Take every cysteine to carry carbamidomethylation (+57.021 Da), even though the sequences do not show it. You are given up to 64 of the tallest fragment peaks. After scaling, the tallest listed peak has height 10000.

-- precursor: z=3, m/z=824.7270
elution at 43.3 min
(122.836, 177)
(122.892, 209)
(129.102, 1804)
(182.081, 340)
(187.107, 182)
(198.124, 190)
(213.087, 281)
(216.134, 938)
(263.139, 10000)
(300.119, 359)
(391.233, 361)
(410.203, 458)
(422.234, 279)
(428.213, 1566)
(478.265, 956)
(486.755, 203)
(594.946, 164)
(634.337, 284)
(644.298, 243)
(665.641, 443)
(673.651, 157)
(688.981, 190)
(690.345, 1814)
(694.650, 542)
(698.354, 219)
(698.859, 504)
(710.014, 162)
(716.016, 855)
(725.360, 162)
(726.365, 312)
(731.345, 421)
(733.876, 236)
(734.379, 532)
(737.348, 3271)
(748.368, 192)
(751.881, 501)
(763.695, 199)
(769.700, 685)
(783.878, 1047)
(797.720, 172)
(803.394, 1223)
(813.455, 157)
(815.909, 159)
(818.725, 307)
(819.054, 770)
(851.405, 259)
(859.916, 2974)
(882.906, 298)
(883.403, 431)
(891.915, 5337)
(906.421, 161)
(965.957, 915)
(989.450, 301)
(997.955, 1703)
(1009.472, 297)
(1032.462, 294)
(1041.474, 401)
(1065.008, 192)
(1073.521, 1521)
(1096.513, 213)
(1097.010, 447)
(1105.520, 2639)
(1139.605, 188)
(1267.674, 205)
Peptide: RRCKLEEM(+15.99)GFKDTDPDSKPF [fairly confident]
PTMs: oxidation on M8; Formula: C105H166N30O35S2; Precursor neutral mass: 2471.159 Da; Stretches of unproven order: R1-E6, M8-K11, T13-D14, P15-D16, P19-F20
Assigned peaks: 263.139 (y2+), 391.233 (y3+), 478.265 (y4+), 690.345 (y6+), 906.421 (y8+), 422.234 (b6++), 486.755 (b7++), 726.365 (b11++), 783.878 (b12++), 891.915 (b14++), 997.955 (b16++), 1041.474 (b17++), 1105.520 (b18++), 882.906 (b14-H2O++), 883.403 (b14-NH3++), 989.450 (b16-NH3++), 1032.462 (b17-H2O++), 1096.513 (b18-H2O++), 1097.010 (b18-NH3++), 803.394 (precursor-CH4SO+++), 818.725 (precursor-H2O+++), 819.054 (precursor-NH3+++), 198.124 (int. SK-H2O), 213.087 (int. DP), 216.134 (int. SK), 300.119 (int. PDS), 428.213 (int. PDSK)

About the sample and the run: Taxon: Homo sapiens. Experimental condition: material: prefrontal cortex, sarkosyl-insoluble filament extract; clinical group: FTLD-TDP type C; extract: sarkosyl-insoluble, chymotrypsin digest; fraction: 3. The peptides come from proteins digested with chymotrypsin. Acquisition details: instrument Q Exactive Plus, fragmentation HCD.